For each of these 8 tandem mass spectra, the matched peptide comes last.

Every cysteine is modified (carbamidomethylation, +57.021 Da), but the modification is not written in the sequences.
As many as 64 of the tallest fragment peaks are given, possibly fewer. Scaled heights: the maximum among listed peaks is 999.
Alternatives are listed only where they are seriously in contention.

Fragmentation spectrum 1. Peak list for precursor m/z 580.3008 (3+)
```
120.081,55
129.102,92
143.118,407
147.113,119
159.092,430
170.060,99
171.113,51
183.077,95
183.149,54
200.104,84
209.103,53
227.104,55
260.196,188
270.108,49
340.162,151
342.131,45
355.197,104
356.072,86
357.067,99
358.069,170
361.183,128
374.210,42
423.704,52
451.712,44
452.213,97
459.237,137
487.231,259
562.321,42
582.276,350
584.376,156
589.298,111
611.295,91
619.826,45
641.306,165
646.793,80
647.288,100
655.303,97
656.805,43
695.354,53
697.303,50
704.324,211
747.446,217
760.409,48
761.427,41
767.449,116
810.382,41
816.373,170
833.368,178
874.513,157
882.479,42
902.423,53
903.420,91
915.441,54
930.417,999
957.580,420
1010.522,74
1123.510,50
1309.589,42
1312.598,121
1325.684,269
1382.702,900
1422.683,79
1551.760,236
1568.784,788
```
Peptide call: GIWGSDLQDHVRDIK, very high, 99%
PTMs: none
Molecular formula: C76H119N23O24
Error: +0.4 ppm
Bonds covered: 9 of 14
Observed mass: 1737.881 Da
Fragment matches:
- 129.102: y1-H2O
- 143.118: a2
- 147.113: y1
- 159.092: immonium W
- 171.113: b2
- 260.196: y2
- 562.321: y9^2
- 619.826: y10^2
- 767.449: y6
- 882.479: y7
- 1325.684: y11
- 1382.702: y12
- 1551.760: y13-NH3
- 1568.784: y13

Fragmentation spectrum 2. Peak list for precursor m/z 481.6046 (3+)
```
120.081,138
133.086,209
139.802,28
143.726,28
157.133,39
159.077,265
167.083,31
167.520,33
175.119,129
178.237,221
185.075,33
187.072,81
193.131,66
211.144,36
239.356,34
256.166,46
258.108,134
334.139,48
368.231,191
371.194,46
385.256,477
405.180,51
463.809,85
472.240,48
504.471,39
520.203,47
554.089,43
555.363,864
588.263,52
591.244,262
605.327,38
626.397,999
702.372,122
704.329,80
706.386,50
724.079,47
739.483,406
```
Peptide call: DAFDAAILAGLPIR, very high, 99%
PTMs: none
Molecular formula: C66H107N17O19
Error: -0.7 ppm
Bonds covered: 9 of 13
Observed mass: 1441.792 Da
Fragment matches:
- 120.081: immonium F
- 159.077: a2
- 175.119: y1
- 187.072: b2
- 193.131: y3^2
- 211.144: internal LP
- 256.166: internal AAI
- 258.108: internal DAA
- 334.139: b3
- 368.231: y3-NH3
- 371.194: internal DAAI
- 385.256: y3
- 405.180: internal AFDA
- 520.203: b5
- 555.363: y5
- 591.244: b6
- 626.397: y6
- 704.329: b7
- 739.483: y7

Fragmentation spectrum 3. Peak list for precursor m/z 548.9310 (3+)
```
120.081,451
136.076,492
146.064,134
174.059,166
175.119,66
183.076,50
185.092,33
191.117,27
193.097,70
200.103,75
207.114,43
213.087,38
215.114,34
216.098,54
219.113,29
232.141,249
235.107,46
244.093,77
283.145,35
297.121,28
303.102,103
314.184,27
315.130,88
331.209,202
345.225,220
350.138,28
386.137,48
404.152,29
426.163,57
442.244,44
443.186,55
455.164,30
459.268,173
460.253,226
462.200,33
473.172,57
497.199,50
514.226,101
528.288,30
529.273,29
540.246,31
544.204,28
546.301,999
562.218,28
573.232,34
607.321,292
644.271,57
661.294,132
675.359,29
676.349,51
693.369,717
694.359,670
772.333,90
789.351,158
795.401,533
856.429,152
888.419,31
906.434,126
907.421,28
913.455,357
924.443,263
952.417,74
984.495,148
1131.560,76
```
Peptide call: AQNEAFAGYFSQVGR, very high, 99%
PTMs: none
Molecular formula: C73H105N21O23
Error: +1.2 ppm
Bonds covered: 12 of 14
Observed mass: 1643.771 Da
Fragment matches:
- 120.081: immonium F
- 136.076: immonium Y
- 175.119: y1
- 183.076: b2-NH3
- 191.117: internal AF-CO
- 200.103: b2
- 207.114: internal FS-CO
- 215.114: y2-NH3
- 216.098: internal SQ
- 219.113: internal AF
- 232.141: y2
- 235.107: internal FS
- 244.093: internal NE
- 297.121: b3-NH3
- 314.184: y3-NH3
- 315.130: internal NEA
- 331.209: y3
- 426.163: b4-NH3
- 442.244: y4-NH3
- 443.186: b4
- 459.268: y4
- 462.200: internal NEAF
- 497.199: b5-NH3
- 514.226: b5
- 528.288: y5-H2O
- 529.273: y5-NH3
- 546.301: y5
- 644.271: b6-NH3
- 661.294: b6
- 675.359: y6-H2O
- 676.349: y6-NH3
- 693.369: y6
- 772.333: b8-NH3
- 789.351: b8
- 856.429: y7
- 913.455: y8
- 952.417: b9
- 984.495: y9
- 1131.560: y10

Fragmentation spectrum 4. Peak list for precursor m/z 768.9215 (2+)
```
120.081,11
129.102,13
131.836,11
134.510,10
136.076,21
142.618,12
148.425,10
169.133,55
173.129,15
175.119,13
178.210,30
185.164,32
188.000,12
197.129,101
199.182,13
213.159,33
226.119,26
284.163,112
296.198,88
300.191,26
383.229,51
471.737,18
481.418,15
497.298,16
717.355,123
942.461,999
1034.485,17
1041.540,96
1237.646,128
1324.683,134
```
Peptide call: IVSPVVPQPGAWMR, high, 90%
PTMs: none
Molecular formula: C71H113N19O17S
Error: +0.1 ppm
Bonds covered: 5 of 13
Observed mass: 1535.828 Da
Fragment matches:
- 169.133: internal PV-CO
- 175.119: y1
- 185.164: a2
- 197.129: internal PV
- 213.159: b2
- 226.119: internal PQ
- 284.163: internal VSP
- 296.198: internal PVV
- 300.191: b3
- 383.229: internal VSPV
- 471.737: y8^2
- 717.355: y6
- 942.461: y8
- 1237.646: y11
- 1324.683: y12

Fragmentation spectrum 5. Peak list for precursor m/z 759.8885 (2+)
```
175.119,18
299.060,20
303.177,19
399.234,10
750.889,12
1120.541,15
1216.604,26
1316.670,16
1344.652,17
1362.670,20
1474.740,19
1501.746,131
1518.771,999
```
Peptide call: RLEQLCSVTEGAR, high, 90%
PTMs: only the fixed ones
Molecular formula: C61H107N21O22S
Error: +0.3 ppm
Bonds covered: 4 of 12
Observed mass: 1517.762 Da
Fragment matches:
- 175.119: y1
- 303.177: y3
- 399.234: b3
- 750.889: prec-H2O^2
- 1120.541: y10
- 1216.604: b10
- 1316.670: a12
- 1344.652: b12
- 1362.670: y12
- 1518.771: prec

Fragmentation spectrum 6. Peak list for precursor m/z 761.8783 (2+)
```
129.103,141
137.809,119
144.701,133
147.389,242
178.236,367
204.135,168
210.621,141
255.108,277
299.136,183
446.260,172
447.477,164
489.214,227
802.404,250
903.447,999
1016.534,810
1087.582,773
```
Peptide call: GGTGYALTNQNLEGK, high, 90%
PTMs: none
Molecular formula: C64H103N19O24
Error: -0.2 ppm
Bonds covered: 6 of 14
Observed mass: 1521.742 Da
Fragment matches:
- 129.103: y1-H2O
- 204.135: y2
- 255.108: b4-H2O
- 446.260: y4
- 489.214: b6-H2O
- 802.404: y7
- 903.447: y8
- 1016.534: y9
- 1087.582: y10

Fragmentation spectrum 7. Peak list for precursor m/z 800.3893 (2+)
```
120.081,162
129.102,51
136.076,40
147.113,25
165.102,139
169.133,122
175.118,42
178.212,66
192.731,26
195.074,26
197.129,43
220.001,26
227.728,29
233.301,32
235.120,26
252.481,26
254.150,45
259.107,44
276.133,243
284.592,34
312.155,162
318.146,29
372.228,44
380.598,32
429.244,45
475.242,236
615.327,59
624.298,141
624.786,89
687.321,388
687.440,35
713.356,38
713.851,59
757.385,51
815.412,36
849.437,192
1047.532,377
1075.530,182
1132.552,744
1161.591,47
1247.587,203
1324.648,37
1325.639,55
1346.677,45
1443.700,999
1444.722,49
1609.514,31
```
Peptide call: FQYNPTPHWGPGAK, very high, 99%
PTMs: none
Molecular formula: C76H102N20O19
Error: +0.6 ppm
Bonds covered: 8 of 13
Observed mass: 1598.764 Da
Fragment matches:
- 120.081: immonium F
- 129.102: y1-H2O
- 136.076: immonium Y
- 147.113: y1
- 259.107: b2-NH3
- 276.133: b2
- 372.228: y4
- 429.244: y5
- 615.327: y6
- 849.437: y8
- 1047.532: y10
- 1161.591: y11
- 1324.648: y12

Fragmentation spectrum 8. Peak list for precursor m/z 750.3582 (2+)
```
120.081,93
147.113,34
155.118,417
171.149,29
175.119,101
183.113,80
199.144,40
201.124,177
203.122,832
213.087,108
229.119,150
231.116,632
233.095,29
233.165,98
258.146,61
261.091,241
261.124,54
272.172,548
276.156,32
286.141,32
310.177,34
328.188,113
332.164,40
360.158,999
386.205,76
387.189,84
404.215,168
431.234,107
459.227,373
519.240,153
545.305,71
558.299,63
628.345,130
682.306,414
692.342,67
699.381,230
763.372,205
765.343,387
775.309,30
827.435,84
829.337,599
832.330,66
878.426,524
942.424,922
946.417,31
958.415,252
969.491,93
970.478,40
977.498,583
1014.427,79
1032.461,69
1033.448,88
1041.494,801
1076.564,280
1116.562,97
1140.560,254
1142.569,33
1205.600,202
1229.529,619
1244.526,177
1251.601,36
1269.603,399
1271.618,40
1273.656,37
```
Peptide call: VMEVVIM(+15.99)YDQEK, very high, 99%
PTMs: oxidation on M7
Molecular formula: C65H106N14O22S2
Error: -1.9 ppm
Bonds covered: 10 of 11
Observed mass: 1498.702 Da
Fragment matches:
- 147.113: y1
- 171.149: internal VV-CO
- 199.144: internal VV
- 201.124: internal EV-CO
- 203.122: a2
- 229.119: internal EV
- 231.116: b2
- 233.095: internal ME-CO
- 258.146: y2-H2O
- 261.091: internal ME
- 276.156: y2
- 310.177: internal EVV-H2O
- 328.188: internal EVV
- 332.164: a3
- 360.158: b3
- 386.205: y3-H2O
- 387.189: y3-NH3
- 404.215: y3
- 431.234: a4
- 459.227: b4
- 519.240: y4
- 558.299: b5
- 682.306: y5
- 765.343: y6-CH4SO
- 829.337: y6
- 878.426: y7-CH4SO
- 942.424: y7
- 977.498: y8-CH4SO
- 1041.494: y8
- 1076.564: y9-CH4SO
- 1140.560: y9
- 1205.600: y10-CH4SO
- 1251.601: y10-H2O
- 1269.603: y10

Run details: Organisms in this study: Spodoptera frugiperda and Trichoplusia ni. Protease for the digest: trypsin. Where isotope peaks gave a fragment's charge, it was converted to its singly charged m/z.